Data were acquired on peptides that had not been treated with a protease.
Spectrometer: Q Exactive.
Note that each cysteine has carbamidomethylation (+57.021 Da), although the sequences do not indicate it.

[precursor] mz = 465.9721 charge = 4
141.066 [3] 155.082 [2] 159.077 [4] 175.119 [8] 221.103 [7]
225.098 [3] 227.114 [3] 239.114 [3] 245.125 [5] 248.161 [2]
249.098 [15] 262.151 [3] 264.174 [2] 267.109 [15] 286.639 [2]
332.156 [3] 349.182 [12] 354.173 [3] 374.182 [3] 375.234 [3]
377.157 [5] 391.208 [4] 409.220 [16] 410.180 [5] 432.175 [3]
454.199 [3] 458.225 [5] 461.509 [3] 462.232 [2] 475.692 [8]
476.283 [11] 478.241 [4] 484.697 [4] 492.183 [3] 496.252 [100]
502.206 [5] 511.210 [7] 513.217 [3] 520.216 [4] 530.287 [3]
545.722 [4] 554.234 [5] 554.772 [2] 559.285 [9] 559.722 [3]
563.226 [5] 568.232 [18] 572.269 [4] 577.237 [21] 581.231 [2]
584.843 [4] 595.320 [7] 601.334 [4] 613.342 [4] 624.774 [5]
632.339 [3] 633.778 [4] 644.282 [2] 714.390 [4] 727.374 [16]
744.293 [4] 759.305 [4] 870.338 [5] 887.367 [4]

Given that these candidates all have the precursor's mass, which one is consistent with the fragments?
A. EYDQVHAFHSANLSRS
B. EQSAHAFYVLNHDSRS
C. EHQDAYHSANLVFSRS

Result: C, EHQDAYHSANLVFSRS. For the b and y ions, the match counts are 3 for A, 2 for B and 11 for C.

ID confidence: 0.99
Explained peaks:
m/z 262.151: y2
m/z 349.182: y3
m/z 496.252: y4
m/z 595.320: y5
m/z 267.109: b2
m/z 581.231: b5
m/z 744.293: b6
m/z 484.697: b8(2+)
m/z 520.216: b9(2+)
m/z 577.237: b10(2+)
m/z 633.778: b11(2+)
m/z 245.125: y2-NH3
m/z 332.156: y3-NH3
m/z 478.241: y4-H2O
m/z 249.098: b2-H2O
m/z 377.157: b3-H2O
m/z 492.183: b4-H2O
m/z 563.226: b5-H2O
m/z 432.175: b7-H2O(2+)
m/z 475.692: b8-H2O(2+)
m/z 511.210: b9-H2O(2+)
m/z 568.232: b10-H2O(2+)
m/z 624.774: b11-H2O(2+)
m/z 239.114: a2
m/z 141.066: internal-SA-H2O
m/z 159.077: internal-SA
m/z 225.098: internal-HS
m/z 391.208: internal-FSR
m/z 410.180: internal-HSAN